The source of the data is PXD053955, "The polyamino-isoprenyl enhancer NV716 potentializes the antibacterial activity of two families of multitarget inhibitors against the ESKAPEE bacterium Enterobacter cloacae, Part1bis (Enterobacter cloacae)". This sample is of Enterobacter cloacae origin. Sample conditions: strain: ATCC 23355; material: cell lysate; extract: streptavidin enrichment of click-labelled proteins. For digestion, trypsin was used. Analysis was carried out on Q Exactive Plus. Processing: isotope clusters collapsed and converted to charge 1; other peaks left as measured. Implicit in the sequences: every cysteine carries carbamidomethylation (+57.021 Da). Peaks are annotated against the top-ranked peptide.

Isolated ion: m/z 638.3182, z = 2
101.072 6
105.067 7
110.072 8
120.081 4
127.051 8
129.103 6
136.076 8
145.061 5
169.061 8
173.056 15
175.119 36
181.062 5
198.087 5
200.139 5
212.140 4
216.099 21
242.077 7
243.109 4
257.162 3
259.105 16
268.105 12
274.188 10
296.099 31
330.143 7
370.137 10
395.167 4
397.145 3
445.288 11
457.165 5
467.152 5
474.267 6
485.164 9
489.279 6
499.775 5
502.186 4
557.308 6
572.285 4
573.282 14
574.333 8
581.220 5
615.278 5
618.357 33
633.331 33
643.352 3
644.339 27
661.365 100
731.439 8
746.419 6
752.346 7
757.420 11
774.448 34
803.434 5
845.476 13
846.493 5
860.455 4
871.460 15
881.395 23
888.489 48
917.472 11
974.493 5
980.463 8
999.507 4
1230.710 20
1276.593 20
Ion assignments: 101.072: immonium Q | 145.061: a2 | 173.056: b2 | 175.119: y1 | 198.087: int. SQ-H2O | 216.099: int. SQ | 242.077: b3-H2O | 243.109: int. QN | 257.162: y2-NH3 | 274.188: y2 | 330.143: int. SQN | 370.137: b4-H2O | 445.288: y3 | 485.164: b5-NH3 | 499.775: y8-H2O^2 | 502.186: b5 | 557.308: y4-NH3 | 574.333: y4 | 615.278: b6 | 643.352: y5-H2O | 644.339: y5-NH3 | 661.365: y5 | 757.420: y6-NH3 | 774.448: y6 | 871.460: y7-NH3 | 888.489: y7
Top hit: GDSQNLSEK(+43.01)VR (90%)
Molecular formula: C50H86N18O21
Calculated mass: 1274.6215 Da
Precursor error: +0.3 ppm
Bond coverage: 8 of 10
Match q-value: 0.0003
Taxon: Enterobacter cloacae
Observed mass: 1274.622 Da